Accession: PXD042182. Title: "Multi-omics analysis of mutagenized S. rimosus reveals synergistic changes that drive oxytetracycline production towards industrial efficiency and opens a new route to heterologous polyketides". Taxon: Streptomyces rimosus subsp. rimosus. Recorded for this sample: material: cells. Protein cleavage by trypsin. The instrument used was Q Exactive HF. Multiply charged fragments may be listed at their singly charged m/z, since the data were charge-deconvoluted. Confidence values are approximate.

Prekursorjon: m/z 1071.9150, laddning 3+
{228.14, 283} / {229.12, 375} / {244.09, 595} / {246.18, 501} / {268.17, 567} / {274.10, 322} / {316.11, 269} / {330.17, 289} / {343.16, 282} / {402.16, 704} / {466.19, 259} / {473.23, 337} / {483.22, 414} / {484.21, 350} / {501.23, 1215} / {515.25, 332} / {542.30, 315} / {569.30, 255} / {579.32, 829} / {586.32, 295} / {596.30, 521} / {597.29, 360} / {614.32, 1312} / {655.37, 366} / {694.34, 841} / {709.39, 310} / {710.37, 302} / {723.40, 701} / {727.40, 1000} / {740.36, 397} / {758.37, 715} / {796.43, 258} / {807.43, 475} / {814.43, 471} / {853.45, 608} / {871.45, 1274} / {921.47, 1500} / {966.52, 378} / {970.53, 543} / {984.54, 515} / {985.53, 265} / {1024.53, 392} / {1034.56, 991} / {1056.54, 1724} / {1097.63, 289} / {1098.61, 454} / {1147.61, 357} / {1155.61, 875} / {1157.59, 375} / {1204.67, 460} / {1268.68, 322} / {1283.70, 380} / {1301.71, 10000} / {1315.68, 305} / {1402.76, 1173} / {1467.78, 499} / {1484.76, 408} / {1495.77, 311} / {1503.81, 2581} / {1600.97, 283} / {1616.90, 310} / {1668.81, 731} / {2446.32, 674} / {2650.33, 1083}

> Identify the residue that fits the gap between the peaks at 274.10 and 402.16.
The match is glutamine (Q): gap 128.06, residue mass 128.06.

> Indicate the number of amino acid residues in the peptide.
31 residues long.

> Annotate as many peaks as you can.
mz,ion
246.18,y2
579.32,y5
694.34,y6
807.43,y7
921.47,y8
1034.56,y9
1204.67,y11
1301.71,y12
1402.76,y13
1503.81,y14
1616.90,y15
274.10,b3
402.16,b4
501.23,b5
614.32,b6
727.40,b7
814.43,b8
871.45,b9
970.53,b10
1155.61,b12
1268.68,b13
1484.76,b15
1283.70,y12-H2O
483.22,b5-H2O
484.21,b5-NH3
596.30,b6-H2O
597.29,b6-NH3
709.39,b7-H2O
710.37,b7-NH3
796.43,b8-H2O
853.45,b9-H2O
473.23,a5
586.32,a6
228.14,int(QV)
229.12,int(DL)
244.09,int(DQ)
268.17,int(PGL)
330.17,int(ITD)
343.16,int(DQV)

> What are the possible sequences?
SADQVLLSGVQGITDLITTPGLINLDFADVK
Probability: 0.99

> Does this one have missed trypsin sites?
No missed sites.

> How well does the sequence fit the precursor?
Referenced to the computed m/z of 1071.9133, the error is +1.6 ppm.

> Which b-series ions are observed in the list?
b3, b4, b5, b6, b7, b8, b9, b10, b12, b13 and b15.

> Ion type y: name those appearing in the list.
y2, y5, y6, y7, y8, y9, y11, y12, y13, y14 and y15.